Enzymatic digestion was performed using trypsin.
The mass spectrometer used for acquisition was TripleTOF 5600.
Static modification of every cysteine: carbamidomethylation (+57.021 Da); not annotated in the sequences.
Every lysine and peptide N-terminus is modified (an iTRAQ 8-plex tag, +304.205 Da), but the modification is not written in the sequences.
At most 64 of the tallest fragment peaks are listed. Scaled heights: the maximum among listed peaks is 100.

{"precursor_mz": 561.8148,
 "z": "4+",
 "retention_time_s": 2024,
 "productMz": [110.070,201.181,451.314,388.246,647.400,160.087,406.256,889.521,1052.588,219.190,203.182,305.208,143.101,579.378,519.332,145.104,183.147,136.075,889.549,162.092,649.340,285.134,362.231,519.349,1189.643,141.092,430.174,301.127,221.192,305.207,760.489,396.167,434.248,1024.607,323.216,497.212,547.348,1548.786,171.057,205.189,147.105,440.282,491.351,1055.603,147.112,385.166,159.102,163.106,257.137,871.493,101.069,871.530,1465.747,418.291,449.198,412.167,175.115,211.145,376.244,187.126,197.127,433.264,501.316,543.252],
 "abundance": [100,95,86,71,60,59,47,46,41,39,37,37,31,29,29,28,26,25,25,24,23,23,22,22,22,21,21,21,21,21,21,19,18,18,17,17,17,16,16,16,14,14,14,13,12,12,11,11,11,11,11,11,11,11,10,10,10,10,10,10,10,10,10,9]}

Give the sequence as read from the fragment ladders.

Neutral mass 2243.230 Da (precursor m/z 561.8148, 4+).

Starting from water plus a proton (19.018), the y series reads from the C-terminus:
y1 451.314: +432.296 = K(+304.21)
y2 579.378: +128.064 = Q
y(n) 1055.603: +476.225 = an unresolved gap
Step from the final y ion to the whole peptide (MH+): 1188.63 = an unresolved gap

b series, read from the N-terminus, starting from a proton (1.007):
b1 406.256: +405.249 = T with the terminal +304.21
b2 519.349: +113.093 = L/I
b3 647.400: +128.051 = Q
b4 760.489: +113.089 = L/I
b5 889.521: +129.032 = E
b6 1052.588: +163.067 = Y
b7 1189.643: +137.055 = H
b9 1465.747: +276.104 = a gap that could be E + F

The complement of y 579.378 lies 200.12 from b 1465.747: a gap that could be L/I + S, or T + V

Sequence with mass gaps: TLQLEYH[gap 276.104][gap 200.12]QK. Leu and Ile weigh the same, so both are written L.

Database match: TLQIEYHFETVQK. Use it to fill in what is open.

276.104: FE, 276.111 by calculation
200.12: TV, 200.116 by calculation
Calculated mass 2243.241 Da; observed 2243.230 Da.

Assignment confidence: firm, 99%
Peak assignments:
110.070: H immonium
451.314: y1
647.400: b3
406.256: b1
889.521: b5
1052.588: b6
579.378: y2
136.075: Y immonium
519.349: b2
1189.643: b7
760.489: b4
1548.786: b10-H2O
491.351: a2
1055.603: y6
871.530: b5-H2O
1465.747: b9
543.252: int(IEYH)